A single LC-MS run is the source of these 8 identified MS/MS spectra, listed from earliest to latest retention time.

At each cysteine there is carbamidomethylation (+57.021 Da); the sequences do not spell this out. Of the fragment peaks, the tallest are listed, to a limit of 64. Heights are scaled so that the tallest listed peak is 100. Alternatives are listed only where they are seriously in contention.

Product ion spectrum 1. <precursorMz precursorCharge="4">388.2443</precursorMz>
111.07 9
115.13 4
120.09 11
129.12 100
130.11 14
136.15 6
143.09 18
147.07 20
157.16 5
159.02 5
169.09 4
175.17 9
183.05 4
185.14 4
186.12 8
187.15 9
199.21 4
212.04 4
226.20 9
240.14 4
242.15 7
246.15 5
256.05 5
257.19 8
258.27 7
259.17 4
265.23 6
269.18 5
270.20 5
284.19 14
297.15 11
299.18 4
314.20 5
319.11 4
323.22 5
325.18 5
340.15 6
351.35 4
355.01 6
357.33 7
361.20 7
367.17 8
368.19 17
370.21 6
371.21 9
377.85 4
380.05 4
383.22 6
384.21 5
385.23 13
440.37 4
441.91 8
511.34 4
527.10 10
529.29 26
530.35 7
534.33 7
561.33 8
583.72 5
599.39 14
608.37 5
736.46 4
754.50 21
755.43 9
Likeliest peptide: KANALGLKPKPWVK
How sure: high
Modified residues: none | Bonds covered: 8 of 13
Peak identities: y1-H2O at 129.12; y1 at 147.07; W immonium at 159.02; y2 at 246.15; b3-NH3 at 297.15; b3 at 314.20; b4-H2O at 367.17; b4-NH3 at 368.19; b4 at 385.23; y7++ at 441.91; y9++ at 527.10; y4 at 529.29; y4 M+1 at 530.35; y6 at 754.50; y6 M+1 at 755.43

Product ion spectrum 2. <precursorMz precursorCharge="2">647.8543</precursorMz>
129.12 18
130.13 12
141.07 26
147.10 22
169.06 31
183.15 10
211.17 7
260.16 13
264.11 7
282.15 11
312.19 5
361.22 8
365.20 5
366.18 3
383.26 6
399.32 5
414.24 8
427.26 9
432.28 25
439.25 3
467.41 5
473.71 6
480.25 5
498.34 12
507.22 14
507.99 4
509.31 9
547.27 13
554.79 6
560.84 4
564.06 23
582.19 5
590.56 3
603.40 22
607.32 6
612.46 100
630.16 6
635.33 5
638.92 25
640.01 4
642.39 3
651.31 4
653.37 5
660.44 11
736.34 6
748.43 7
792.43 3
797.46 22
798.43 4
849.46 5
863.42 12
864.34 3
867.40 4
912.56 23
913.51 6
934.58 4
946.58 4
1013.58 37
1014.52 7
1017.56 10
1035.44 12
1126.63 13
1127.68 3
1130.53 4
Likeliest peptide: APLTDHIDATLK
How sure: high
Modified residues: none | Bonds covered: 11 of 11
Peak identities: y1-H2O at 129.12; a2 at 141.07; y1 at 147.10; b2 at 169.06; y2 at 260.16; b3-H2O at 264.11; b3 at 282.15; y3 at 361.22; b4-H2O at 365.20; b4 at 383.26; y7++ at 399.32; y4-H2O at 414.24; y4 at 432.28; b5-H2O at 480.25; b5 at 498.34; y9++ at 507.22; y5 at 547.27; y10++ at 564.06; y11-H2O++ at 603.40; a6 at 607.32; y11++ at 612.46; b6 at 635.33; prec-H2O++ at 638.92; y6-H2O at 642.39; y6 at 660.44; b7 at 748.43; y7 at 797.46; y7 M+1 at 798.43; b8 at 863.42; b8 M+1 at 864.34; y8 at 912.56; y8 M+1 at 913.51; b9 at 934.58; y9 at 1013.58; y9 M+1 at 1014.52; b10-H2O at 1017.56; b10 at 1035.44; y10 at 1126.63; y10 M+1 at 1127.68; b11-H2O at 1130.53

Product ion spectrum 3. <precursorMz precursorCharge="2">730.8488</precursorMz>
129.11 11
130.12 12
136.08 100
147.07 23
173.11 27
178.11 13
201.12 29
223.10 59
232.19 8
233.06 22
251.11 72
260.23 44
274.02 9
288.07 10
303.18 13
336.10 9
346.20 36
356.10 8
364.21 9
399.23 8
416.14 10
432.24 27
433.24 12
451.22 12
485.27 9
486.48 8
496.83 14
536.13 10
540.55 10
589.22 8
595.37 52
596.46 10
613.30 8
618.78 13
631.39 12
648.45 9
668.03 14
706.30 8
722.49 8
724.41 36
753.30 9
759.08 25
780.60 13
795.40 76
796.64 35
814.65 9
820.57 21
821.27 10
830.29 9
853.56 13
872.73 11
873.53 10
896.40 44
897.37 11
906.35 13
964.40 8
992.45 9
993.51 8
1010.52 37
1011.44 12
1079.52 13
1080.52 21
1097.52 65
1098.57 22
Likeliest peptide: YSISNTAEYGDIK
How sure: high
Modified residues: none | Bonds covered: 10 of 12
Peak identities: y1-H2O at 129.11; y1-NH3 at 130.12; y1 at 147.07; a2 at 223.10; b2-H2O at 233.06; b2 at 251.11; y2 at 260.23; b3-H2O at 346.20; b3 at 364.21; y4 at 432.24; b4 at 451.22; y5 at 595.37; y5 M+1 at 596.46; y6-H2O at 706.30; y6 at 724.41; y7 at 795.40; y8 at 896.40; y8 M+1 at 897.37; y9-H2O at 992.45; y9 at 1010.52; y10-H2O at 1079.52; y10-NH3 at 1080.52; y10 at 1097.52; y10 M+1 at 1098.57

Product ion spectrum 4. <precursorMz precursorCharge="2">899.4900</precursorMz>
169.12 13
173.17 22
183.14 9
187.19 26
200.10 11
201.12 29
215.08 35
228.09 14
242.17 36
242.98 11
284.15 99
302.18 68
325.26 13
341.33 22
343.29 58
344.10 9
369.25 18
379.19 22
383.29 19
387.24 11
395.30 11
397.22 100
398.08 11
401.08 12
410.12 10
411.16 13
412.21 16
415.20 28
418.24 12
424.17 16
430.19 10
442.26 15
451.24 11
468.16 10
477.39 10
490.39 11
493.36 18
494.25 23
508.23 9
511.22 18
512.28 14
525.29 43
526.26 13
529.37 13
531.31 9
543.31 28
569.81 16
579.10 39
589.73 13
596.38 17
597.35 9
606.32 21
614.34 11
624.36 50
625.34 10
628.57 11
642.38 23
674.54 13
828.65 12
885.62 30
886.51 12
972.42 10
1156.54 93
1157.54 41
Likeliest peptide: SITIQVPSSPQELATAR
How sure: high
Modified residues: none | Bonds covered: 9 of 16
Peak identities: a2 at 173.17; b2-H2O at 183.14; b2 at 201.12; y2-H2O at 228.09; b3-H2O at 284.15; b3 at 302.18; a4 at 387.24; b4-H2O at 397.22; b4-H2O M+1 at 398.08; b4 at 415.20; y4 at 418.24; b5-H2O at 525.29; y5 at 531.31; b5 at 543.31; y11++ at 579.10; a6 at 614.34; b6-H2O at 624.36; y12++ at 628.57; b6 at 642.38; y8 at 885.62; y8 M+1 at 886.51; y9 at 972.42; y11 at 1156.54; y11 M+1 at 1157.54

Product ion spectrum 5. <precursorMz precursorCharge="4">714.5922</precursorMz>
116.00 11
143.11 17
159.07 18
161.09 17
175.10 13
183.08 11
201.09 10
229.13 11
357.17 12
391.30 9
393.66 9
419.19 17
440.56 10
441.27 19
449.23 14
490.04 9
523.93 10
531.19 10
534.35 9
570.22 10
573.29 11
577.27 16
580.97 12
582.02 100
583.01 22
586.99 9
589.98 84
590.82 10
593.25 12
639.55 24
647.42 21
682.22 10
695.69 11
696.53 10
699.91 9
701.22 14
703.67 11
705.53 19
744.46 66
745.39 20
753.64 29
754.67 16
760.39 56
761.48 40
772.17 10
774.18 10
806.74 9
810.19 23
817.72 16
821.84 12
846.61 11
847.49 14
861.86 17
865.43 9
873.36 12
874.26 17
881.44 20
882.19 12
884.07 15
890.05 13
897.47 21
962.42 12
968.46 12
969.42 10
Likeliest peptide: STWGKEGDTM[Oxidation]QLDIDPLAHPAWTGGR
How sure: fairly high
Modified residues: oxidation on M10 | Bonds covered: 10 of 25
Peak identities: W immonium at 159.07; a2 at 161.09; y1 at 175.10; b3-H2O at 357.17; y11++ at 582.02; y12++ at 639.55; y6 at 647.42; y7 at 744.46; y7 M+1 at 745.39; y14++ at 753.64; y15++ at 810.19; b15++ at 847.49; y16++ at 874.26; y8 at 881.44; b9 at 962.42

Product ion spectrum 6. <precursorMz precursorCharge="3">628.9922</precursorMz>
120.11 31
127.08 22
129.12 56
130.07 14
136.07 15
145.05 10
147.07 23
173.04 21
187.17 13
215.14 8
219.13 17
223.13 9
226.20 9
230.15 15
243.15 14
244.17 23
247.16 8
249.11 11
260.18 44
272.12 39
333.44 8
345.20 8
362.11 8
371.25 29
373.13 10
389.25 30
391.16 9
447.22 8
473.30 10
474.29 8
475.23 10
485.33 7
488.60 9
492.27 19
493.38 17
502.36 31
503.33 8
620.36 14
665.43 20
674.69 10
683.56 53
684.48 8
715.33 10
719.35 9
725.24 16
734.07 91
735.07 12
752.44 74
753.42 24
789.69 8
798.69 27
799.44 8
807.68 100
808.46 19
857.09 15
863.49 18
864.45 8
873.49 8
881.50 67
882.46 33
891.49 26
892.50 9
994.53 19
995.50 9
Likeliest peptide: GDVFTKDQIESYIELK
How sure: high
Modified residues: none | Bonds covered: 12 of 15
Peak identities: F immonium at 120.11; y1-H2O at 129.12; Y immonium at 136.07; a2 at 145.05; y1 at 147.07; b2 at 173.04; y2-NH3 at 243.15; a3 at 244.17; y2 at 260.18; b3 at 272.12; y5++ at 333.44; y3-H2O at 371.25; y3 at 389.25; a4 at 391.16; y4-NH3 at 485.33; a5 at 492.27; y4 at 502.36; y4 M+1 at 503.33; a6 at 620.36; y5 at 665.43; y11++ at 683.56; y12++ at 734.07; y6 at 752.44; y6 M+1 at 753.42; y13++ at 807.68; y14++ at 857.09; y7-H2O at 863.49; y7 at 881.50; y7 M+1 at 882.46; b8 at 891.49; b8 M+1 at 892.50; y8 at 994.53; y8 M+1 at 995.50

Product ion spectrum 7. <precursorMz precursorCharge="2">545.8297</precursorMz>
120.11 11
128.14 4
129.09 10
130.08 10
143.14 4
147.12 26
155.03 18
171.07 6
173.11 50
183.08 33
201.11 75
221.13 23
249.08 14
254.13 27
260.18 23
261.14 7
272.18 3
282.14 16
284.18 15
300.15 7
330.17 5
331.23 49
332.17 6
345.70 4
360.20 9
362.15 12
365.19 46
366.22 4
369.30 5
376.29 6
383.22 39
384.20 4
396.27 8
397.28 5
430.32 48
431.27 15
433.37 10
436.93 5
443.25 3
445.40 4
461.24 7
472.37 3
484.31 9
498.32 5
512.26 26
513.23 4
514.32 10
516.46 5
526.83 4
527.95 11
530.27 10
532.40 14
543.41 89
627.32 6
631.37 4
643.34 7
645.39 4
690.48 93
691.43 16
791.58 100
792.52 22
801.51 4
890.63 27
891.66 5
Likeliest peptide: EAVTFLVALK
How sure: high
Modified residues: none | Bonds covered: 8 of 9
Peak identities: F immonium at 120.11; y1-H2O at 129.09; y1 at 147.12; a2 at 173.11; b2-H2O at 183.08; b2 at 201.11; y2 at 260.18; b3-H2O at 282.14; b3 at 300.15; y3 at 331.23; b4-H2O at 383.22; y7++ at 396.27; y4 at 430.32; y4 M+1 at 431.27; b5-H2O at 530.27; y5 at 543.41; b6-H2O at 643.34; y6 at 690.48; y6 M+1 at 691.43; y7 at 791.58; y7 M+1 at 792.52; y8 at 890.63; y8 M+1 at 891.66

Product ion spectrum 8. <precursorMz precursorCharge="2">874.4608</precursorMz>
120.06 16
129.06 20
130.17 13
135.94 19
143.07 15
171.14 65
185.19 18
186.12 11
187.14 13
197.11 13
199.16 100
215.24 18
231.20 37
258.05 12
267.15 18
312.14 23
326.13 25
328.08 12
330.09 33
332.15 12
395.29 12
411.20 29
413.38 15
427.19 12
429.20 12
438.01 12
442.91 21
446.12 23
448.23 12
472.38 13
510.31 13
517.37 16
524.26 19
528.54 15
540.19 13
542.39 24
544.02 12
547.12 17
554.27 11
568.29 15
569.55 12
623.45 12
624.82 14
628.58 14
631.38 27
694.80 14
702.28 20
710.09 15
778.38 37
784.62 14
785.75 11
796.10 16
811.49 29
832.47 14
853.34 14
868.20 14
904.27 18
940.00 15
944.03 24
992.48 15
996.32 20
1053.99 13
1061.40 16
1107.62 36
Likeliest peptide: VVLTEVDDVFNADLAK
How sure: high
Modified residues: none | Bonds covered: 10 of 15
Peak identities: F immonium at 120.06; y1-H2O at 129.06; a2 at 171.14; b2 at 199.16; b3 at 312.14; b4-H2O at 395.29; b4 at 413.38; y4-NH3 at 429.20; y4 at 446.12; y5 at 517.37; b5-H2O at 524.26; b5 at 542.39; y10++ at 554.27; b6-H2O at 623.45; y6 at 631.38; y7 at 778.38; y9 at 992.48; y10 at 1107.62

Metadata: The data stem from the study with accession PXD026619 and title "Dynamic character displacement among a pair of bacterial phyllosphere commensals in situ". The study covers Rhizobium sp. Leaf68 and Sphingomonas sp. Leaf257. The enzyme used for digestion was trypsin. For these measurements the instrument was Orbitrap Fusion and fragmentation was done by HCD. Fragments were measured at unit resolution, so match them within 0.5 m/z.